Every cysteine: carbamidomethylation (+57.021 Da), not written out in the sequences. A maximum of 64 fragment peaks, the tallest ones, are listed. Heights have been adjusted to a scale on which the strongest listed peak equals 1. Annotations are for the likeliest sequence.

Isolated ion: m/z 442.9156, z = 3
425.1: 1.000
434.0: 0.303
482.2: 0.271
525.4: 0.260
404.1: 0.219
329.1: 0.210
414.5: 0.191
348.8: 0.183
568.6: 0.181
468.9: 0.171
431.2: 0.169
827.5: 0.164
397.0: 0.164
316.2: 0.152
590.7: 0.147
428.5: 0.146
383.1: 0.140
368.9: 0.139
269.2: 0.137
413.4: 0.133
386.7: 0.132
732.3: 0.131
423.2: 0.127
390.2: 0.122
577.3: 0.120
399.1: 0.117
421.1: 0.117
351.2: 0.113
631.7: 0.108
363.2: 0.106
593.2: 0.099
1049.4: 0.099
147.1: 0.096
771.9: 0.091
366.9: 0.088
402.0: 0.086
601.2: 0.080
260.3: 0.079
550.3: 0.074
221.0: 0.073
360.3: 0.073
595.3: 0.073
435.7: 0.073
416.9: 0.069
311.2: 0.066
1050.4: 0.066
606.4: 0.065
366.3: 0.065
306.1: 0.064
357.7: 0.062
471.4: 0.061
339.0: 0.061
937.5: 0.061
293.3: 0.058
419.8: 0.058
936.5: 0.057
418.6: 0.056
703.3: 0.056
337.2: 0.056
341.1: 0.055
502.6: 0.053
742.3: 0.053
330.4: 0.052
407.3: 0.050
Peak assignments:
m/z 147.1: y1 +K
m/z 260.3: y2 +I
m/z 316.2: y5 2+ +EEL
m/z 732.3: y6 +T
m/z 366.9: y6 2+
m/z 423.2: y7 2+ +L
m/z 368.9: b4
m/z 482.2: b5 +L
m/z 348.8: b7 2+ +LT
m/z 413.4: b8 2+ +E
m/z 590.7: b11 2+ +ELI
m/z 357.7: y6-H2O 2+
m/z 577.3: b6-H2O
m/z 468.9: b9-H2O 2+
m/z 525.4: b10-H2O 2+
m/z 341.1: a4
Suggested sequence: HGSSLLTEELIK
ID confidence: 0.99
Monoisotopic mass: 1325.7191 Da
Error: +4.4 ppm
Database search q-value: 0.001
Source protein: carboxypeptidase Taq (Tb11.02.0100, Q386R0)
Protein positions: 467-478
Observed mass: 1325.725 Da
Residues whose order the peaks leave open: H1-S4, E9-L10

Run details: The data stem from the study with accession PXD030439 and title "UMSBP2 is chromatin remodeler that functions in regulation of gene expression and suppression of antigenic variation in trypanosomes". The sample derives from Trypanosoma brucei. Sample conditions: material: cell lysate; treatment: affinity pull-down with TbUMSBP2 bait; extract: high-salt eluate, SDS-PAGE gel band, tryptic digest. enzyme=trypsin. The instrument was LTQ Orbitrap, and the fragmentation method was CID. MS2 resolution: low (0.5 m/z tolerance).